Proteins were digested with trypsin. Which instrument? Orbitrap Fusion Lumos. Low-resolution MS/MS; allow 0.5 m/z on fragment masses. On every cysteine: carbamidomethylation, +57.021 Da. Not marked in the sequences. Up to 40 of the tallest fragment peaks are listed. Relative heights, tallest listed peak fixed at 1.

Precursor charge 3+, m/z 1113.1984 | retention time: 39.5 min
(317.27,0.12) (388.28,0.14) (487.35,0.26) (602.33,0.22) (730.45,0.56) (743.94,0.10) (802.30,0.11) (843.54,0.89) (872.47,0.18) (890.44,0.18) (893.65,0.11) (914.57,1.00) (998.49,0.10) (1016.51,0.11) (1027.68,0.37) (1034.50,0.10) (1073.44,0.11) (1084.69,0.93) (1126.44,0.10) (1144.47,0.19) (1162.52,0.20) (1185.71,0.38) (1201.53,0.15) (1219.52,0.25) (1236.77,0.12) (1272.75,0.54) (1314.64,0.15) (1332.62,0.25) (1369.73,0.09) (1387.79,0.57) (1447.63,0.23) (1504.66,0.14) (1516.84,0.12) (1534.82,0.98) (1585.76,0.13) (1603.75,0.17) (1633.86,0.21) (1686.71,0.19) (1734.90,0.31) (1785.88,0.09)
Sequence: TGTGSEGDNAGSGAGIDGVTVFDSTGLAIQDVAAAR
Estimated probability: 99%
Other contenders: -
PTMs: none; Elemental formula: C137H221N41O56; Precursor mass error: +0.8 ppm; Matched intensity: 97%; Backbone bonds with an ion: 22 of 35; Neutral mass: 3336.573 Da; Order not fixed by the main ion series: T1-A10, G11-S12, G13-A14, A34-R36
Marked peaks:
317.27,y(3)
388.28,y(4)
487.35,y(5)
602.33,y(6)
730.45,y(7)
743.94,b(18)-H2O²⁺
802.30,b(9)-NH3 or b(19)²⁺
843.54,y(8)
872.47,b(10)-H2O
890.44,b(10)
893.65,b(21)-H2O²⁺
914.57,y(9)
1016.51,b(12)-H2O
1027.68,y(10)
1034.50,b(12)
1073.44,b(13)-H2O
1084.69,y(11)
1144.47,b(14)-H2O
1162.52,b(14)
1185.71,y(12)
1201.53,b(15)-H2O
1219.52,b(15)
1272.75,y(13)
1314.64,b(16)-H2O
1332.62,b(16)
1369.73,y(14)-H2O
1387.79,y(14)
1447.63,b(17)
1504.66,b(18)
1516.84,y(15)-H2O
1534.82,y(15)
1585.76,b(19)-H2O
1603.75,b(19)
1633.86,y(16)
1686.71,b(20)-H2O
1734.90,y(17)
1785.88,b(21)-H2O